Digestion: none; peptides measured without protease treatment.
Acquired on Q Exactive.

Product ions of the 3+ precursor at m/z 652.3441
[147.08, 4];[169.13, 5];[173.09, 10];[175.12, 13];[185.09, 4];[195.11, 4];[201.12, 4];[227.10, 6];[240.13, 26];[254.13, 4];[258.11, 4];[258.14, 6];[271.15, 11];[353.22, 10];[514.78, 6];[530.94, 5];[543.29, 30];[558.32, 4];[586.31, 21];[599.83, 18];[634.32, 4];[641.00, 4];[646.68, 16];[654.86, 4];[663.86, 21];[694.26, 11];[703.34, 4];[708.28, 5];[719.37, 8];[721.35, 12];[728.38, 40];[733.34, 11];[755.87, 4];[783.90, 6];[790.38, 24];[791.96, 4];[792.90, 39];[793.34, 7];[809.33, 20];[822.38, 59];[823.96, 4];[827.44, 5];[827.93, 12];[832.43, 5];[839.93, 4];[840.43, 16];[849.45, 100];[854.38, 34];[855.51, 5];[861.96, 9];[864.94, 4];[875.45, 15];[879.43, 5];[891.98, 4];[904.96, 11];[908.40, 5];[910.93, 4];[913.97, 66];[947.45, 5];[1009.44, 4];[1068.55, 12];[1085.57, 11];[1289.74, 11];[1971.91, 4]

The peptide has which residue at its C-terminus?
The residue is arginine (R).

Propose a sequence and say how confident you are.
1) KELEEQLGPVAEETRAR [very strong]

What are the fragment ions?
{"y1": 175.12, "b2-H2O": 240.13, "int. EQ": 258.11, "b2": 258.14, "b3-H2O": 353.22, "y9 2+": 514.78, "y10 2+": 543.29, "y11 2+": 599.83, "precursor-NH3 3+": 646.68, "y12-H2O 2+": 654.86, "y12 2+": 663.86, "y13-H2O 2+": 719.37, "y13 2+": 728.38, "y14-H2O 2+": 783.90, "y14 2+": 792.90, "y7": 832.43, "y15-H2O 2+": 840.43, "y15 2+": 849.45, "y16-H2O 2+": 904.96, "y16 2+": 913.97, "y10-NH3": 1068.55, "y10": 1085.57}

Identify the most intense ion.
For m/z 849.45, the assignment is y15 2+: the last 15 residues (LEEQLGPVAEETRAR), charge 2+.

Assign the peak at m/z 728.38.
What appears at m/z 728.38 is y13 2+, namely the last 13 residues (EQLGPVAEETRAR), charge 2+.

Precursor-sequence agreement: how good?
With a calculated m/z of 652.3446, the error comes to -0.8 ppm.